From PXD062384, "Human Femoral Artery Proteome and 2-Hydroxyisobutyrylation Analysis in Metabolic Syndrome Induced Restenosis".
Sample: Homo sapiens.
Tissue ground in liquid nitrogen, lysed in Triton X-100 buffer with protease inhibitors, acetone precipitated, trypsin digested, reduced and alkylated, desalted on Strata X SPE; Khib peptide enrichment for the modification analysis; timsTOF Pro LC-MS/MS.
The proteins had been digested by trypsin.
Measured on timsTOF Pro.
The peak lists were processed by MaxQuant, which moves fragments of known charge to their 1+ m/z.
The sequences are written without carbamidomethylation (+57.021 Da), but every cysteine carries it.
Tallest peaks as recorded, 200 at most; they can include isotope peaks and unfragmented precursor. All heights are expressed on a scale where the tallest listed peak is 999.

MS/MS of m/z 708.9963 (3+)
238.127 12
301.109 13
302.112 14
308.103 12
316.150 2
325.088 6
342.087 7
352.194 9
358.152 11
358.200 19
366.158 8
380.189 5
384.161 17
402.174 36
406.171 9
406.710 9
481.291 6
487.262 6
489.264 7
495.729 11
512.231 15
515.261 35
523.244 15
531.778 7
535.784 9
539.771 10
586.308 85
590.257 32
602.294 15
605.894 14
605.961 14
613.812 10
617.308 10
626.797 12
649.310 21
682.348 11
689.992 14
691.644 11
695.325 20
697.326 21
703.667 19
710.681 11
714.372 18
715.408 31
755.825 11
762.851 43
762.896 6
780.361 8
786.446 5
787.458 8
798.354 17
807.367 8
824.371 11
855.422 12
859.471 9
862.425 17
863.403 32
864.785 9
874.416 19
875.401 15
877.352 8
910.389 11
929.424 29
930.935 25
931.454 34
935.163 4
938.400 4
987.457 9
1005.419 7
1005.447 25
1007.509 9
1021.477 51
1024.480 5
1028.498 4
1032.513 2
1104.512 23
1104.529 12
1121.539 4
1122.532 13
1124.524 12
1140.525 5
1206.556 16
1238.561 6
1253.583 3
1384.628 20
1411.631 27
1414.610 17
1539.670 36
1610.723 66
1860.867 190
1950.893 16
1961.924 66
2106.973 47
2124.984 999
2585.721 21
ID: YTHLSCDKVFCQPWQR
Confidence: 99%
Elemental formula: C94H137N27O26S2 | Theoretical neutral mass: 2123.9670 Da | Source protein: Complement factor I (CFI, P05156) | Position in protein: 38-53 | Taxon: Homo sapiens | Precursor neutral mass: 2123.967 Da
Peak assignments: 489.264 (y3), 586.308 (y4), 714.372 (y5), 874.416 (y6), 1021.477 (y7), 1610.723 (y12), 1860.867 (y14), 930.935 (y14^2), 1961.924 (y15), 402.174 (b3), 515.261 (b4), 602.294 (b5), 877.352 (b7), 1005.447 (b8), 1104.512 (b9), 1411.631 (b11), 1539.670 (b12), 1950.893 (b15), 384.161 (b3-H2O), 2124.984 (precursor)